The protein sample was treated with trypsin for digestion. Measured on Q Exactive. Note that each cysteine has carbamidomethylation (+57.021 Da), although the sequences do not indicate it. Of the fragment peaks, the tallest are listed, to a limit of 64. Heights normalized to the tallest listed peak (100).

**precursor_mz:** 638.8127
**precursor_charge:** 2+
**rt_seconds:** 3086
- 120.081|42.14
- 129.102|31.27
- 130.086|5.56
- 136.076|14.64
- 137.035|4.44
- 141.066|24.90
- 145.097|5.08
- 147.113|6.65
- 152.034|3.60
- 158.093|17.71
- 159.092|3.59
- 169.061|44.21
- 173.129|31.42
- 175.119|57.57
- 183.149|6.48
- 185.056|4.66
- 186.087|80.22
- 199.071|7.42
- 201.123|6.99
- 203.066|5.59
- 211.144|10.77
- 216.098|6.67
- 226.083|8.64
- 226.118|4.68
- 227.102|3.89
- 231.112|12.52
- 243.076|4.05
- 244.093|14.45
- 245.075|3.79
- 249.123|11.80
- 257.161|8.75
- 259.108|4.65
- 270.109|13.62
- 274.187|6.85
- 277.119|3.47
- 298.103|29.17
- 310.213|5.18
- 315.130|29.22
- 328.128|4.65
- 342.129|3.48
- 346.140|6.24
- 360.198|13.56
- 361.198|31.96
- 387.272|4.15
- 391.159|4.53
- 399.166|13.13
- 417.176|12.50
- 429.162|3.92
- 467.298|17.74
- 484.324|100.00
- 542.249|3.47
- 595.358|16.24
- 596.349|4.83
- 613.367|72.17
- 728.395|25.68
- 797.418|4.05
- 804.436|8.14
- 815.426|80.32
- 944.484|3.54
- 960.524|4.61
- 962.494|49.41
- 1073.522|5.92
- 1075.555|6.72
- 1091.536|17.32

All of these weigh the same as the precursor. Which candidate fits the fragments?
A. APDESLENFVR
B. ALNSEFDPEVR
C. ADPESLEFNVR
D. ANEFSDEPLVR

ANEFSDEPLVR, option D.

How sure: 0.99
Fragment assignments: 120.081 = immonium F; 158.093 = a2; 169.061 = b2-NH3; 175.119 = y1; 183.149 = internal-PL-CO; 185.056 = internal-SD-H2O; 186.087 = b2; 203.066 = internal-SD; 211.144 = internal-PL; 216.098 = internal-NE-CO; 226.083 = internal-NE-H2O; 227.102 = internal-EP; 244.093 = internal-NE; 245.075 = internal-DE; 249.123 = internal-EF-CO; 257.161 = y2-NH3; 259.108 = internal-EF-H2O; 274.187 = y2; 277.119 = internal-EF; 298.103 = b3-NH3; 310.213 = internal-PLV; 315.130 = b3; 342.129 = internal-DEP; 387.272 = y3; 391.159 = internal-NEF; 429.162 = internal-SDEP; 467.298 = y4-NH3; 484.324 = y4; 595.358 = y5-H2O; 613.367 = y5; 728.395 = y6; 797.418 = y7-H2O; 815.426 = y7; 944.484 = y8-H2O; 962.494 = y8; 1073.522 = y9-H2O; 1091.536 = y9